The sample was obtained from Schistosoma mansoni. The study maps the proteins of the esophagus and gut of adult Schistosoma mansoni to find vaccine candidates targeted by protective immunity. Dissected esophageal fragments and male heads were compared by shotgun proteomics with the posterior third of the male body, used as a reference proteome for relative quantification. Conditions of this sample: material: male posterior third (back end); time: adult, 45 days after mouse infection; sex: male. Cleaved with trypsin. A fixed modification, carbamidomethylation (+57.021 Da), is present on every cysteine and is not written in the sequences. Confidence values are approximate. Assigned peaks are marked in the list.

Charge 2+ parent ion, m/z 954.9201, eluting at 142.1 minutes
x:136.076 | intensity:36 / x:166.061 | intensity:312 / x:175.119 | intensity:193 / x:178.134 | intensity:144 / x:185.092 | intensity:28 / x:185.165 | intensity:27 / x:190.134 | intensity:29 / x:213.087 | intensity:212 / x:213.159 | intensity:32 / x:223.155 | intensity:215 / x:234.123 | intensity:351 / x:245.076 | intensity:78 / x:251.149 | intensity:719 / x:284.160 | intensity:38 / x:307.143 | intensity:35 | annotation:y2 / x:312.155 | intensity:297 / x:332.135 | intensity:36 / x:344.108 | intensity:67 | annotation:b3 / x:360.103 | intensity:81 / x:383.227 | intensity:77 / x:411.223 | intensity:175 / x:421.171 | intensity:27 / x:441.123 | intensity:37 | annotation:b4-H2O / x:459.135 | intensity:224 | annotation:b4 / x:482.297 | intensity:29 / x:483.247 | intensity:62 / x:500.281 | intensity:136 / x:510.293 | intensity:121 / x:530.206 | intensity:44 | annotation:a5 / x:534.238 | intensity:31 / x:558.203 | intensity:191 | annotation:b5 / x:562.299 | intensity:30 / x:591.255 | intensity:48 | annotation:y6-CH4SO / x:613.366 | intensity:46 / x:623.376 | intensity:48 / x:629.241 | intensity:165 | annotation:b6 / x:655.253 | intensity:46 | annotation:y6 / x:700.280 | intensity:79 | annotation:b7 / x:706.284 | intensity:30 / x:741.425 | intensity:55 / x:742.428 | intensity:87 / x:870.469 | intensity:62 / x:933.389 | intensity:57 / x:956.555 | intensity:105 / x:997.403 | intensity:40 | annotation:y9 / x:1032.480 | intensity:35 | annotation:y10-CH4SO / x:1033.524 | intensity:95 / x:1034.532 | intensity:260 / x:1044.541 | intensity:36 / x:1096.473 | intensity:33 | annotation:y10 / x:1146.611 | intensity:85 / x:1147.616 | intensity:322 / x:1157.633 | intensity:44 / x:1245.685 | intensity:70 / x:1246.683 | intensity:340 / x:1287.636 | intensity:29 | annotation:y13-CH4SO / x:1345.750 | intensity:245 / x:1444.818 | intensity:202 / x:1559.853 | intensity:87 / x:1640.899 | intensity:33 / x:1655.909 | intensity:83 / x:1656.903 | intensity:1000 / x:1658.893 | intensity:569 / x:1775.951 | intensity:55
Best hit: [Acetyl]-GDEDVAALVIDNGSGM[Oxidation]CK
Match confidence: 0.90
Modifications: acetylation on the N-terminus and oxidation on M16; Calculated mass: 1907.8241 Da; Precursor error: +0.8 ppm; Bonds covered: 9 of 17; Source protein: Putative actin (G4VLW1); Location: 2-19; Taxon: Schistosoma mansoni
Another precursor seems to contribute: LHPDVVVIYEQLPLDR (2+), giving y1 175.119, b2 251.149, y4 500.281, b5 562.299, y5 613.366, y6 741.425, y7 870.469, y8 1033.524, y9 1146.611, y10 1245.685